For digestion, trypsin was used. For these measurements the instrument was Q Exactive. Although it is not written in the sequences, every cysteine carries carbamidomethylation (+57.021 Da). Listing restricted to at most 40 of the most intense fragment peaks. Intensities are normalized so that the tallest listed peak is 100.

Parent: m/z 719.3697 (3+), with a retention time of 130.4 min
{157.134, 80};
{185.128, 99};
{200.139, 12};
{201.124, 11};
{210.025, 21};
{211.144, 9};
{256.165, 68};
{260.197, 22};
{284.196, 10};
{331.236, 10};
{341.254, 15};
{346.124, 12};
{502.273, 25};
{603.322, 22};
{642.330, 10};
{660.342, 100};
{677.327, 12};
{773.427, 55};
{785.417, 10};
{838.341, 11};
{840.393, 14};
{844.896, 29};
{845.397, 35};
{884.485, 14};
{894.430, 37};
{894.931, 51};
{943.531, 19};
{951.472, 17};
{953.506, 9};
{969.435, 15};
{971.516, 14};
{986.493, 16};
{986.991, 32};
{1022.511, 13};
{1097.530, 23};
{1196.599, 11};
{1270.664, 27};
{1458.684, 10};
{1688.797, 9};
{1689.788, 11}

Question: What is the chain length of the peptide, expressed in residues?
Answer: Residues: 19.

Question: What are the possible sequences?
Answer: LAAIVTEDFVKEYGCEAKL
How sure: 99%

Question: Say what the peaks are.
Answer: 260.197 (y2), 331.236 (y3), 677.327 (y6), 840.393 (y7), 969.435 (y8), 1097.530 (y9), 1196.599 (y10), 1458.684 (y12), 1688.797 (y14), 844.896 (y14(2+)), 894.430 (y15(2+)), 986.493 (y17(2+)), 185.128 (b2), 256.165 (b3), 157.134 (a2), 200.139 (internal-AK), 201.124 (internal-VT), 284.196 (internal-AIV), 346.124 (internal-TED), 845.397 (y14(2+) M+1), 894.931 (y15(2+) M+1), 986.991 (y17(2+) M+1), 1689.788 (y14 M+1)
Further peaks fit a co-eluting peptide: KTAQELNVSLEGIIGTGGGVGR (3+), giving 502.273 (y6), 603.322 (y7), 660.342 (y8), 773.427 (y9), 785.417 (b7), 884.485 (b8), 943.531 (y11), 971.516 (b9), 1270.664 (b12)